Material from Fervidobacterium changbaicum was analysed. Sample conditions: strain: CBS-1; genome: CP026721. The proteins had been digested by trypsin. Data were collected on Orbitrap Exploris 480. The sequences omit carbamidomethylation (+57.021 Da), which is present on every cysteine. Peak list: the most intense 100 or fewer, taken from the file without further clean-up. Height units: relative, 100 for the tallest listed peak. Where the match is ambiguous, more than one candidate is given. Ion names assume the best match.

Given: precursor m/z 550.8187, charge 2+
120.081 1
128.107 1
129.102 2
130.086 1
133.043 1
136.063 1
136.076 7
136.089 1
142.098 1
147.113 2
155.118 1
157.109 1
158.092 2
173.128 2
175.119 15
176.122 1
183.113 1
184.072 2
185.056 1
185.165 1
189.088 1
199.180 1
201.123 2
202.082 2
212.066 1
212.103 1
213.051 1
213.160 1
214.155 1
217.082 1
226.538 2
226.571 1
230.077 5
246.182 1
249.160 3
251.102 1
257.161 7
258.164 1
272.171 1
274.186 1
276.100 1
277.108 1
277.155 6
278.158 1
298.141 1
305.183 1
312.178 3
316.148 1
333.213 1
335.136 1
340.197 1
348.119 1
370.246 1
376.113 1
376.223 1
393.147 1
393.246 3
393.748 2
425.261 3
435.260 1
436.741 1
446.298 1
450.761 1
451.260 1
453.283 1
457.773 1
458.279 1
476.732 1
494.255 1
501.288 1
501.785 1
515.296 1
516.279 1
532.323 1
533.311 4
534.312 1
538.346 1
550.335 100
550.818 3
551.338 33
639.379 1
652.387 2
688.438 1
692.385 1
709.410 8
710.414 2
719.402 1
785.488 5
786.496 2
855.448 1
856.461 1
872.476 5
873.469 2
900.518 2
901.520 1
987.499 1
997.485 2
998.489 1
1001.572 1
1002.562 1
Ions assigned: 147.113 is y1 +K; 246.182 is y2 +V; 333.213 is y3 +S; 446.298 is y4 +L; 688.438 is y6 +NK; 785.488 is y7 +P; 393.246 is y7++; 900.518 is y8 +D; 450.761 is y8++; 1001.572 is y9 +T; 501.288 is y9++; 201.123 is b2 +VT; 316.148 is b3 +D; 855.448 is b8; 129.102 is y1-H2O; 130.086 is y1-NH3; 183.113 is b2-H2O; 298.141 is b3-H2O; 173.128 is a2; 550.818 is p++; 340.197 is int. PNK; 453.283 is int. PNKL; 639.379 is int. PNKLSV; 393.748 is y7++ 13C; 451.260 is y8++ 13C; 786.496 is y7 13C; 901.520 is y8 13C
Sequences that fit: {"VTDPNKLSVK": "near certain"}
Modified residues: none
Chemical formula: C48H85N13O16
Bonds covered: 8 of 9
Protein: Carbohydrate family 9 binding domain-like (CBS1_04810, A0ABX5QRU5)
Taxon: Fervidobacterium changbaicum
Precursor neutral mass: 1099.623 Da
Peptide ends: one end was not made by the enzyme
Residues whose order the peaks leave open: N5-K6